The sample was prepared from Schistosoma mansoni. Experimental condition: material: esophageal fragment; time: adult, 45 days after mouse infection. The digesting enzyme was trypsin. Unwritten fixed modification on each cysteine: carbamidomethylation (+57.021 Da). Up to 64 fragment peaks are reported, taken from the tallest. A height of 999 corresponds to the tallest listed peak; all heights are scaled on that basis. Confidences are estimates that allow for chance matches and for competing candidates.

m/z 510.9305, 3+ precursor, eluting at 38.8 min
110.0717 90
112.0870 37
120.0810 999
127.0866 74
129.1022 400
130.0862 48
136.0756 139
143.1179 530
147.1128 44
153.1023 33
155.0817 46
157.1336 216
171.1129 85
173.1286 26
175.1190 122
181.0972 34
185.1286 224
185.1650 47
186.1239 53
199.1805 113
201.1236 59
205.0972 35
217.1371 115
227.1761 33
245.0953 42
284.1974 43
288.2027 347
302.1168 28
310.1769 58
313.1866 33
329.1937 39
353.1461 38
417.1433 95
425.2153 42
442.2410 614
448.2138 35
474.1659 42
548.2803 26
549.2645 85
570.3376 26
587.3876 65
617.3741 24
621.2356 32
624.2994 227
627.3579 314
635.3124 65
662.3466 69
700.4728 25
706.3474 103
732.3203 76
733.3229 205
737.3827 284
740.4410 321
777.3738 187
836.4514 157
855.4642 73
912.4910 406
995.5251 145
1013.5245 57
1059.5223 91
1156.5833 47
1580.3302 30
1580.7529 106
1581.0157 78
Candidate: GLFGPM(+15.99)GDIGKP(+15.99)GPR 85%
Chemical formula: C67H107N19O20S
Error: +2.4 ppm
Intensity explained: 55%
Protein match: Putative collagen alpha-1(V) chain (A0A5K4FDX2)
Location: 365-379
Precursor neutral mass: 1529.770 Da
Residues the ladder does not order: F3-G4, G13-P14
Annotation: 112.0870 (imm R-NH3), 120.0810 (imm F), 127.0866 (int(GP-CO)), 143.1179 (a2+), 153.1023 (b2-H2O+), 155.0817 (int(GP)), 171.1129 (b2+), 175.1190 (y1+), 186.1239 (int(GK)), 205.0972 (int(FG)), 245.0953 (int(PM(+15.99))), 302.1168 (int(GPM(+15.99))), 329.1937 (y3+), 417.1433 (int(PM(+15.99)GD)), 425.2153 (y4-NH3+), 442.2410 (y4+), 570.3376 (y5+), 627.3579 (y6+), 737.3827 (y14++), 740.4410 (y7+), 855.4642 (y8+), 912.4910 (y9+), 995.5251 (y10-CH4SO+), 1059.5223 (y10+), 1156.5833 (y11+)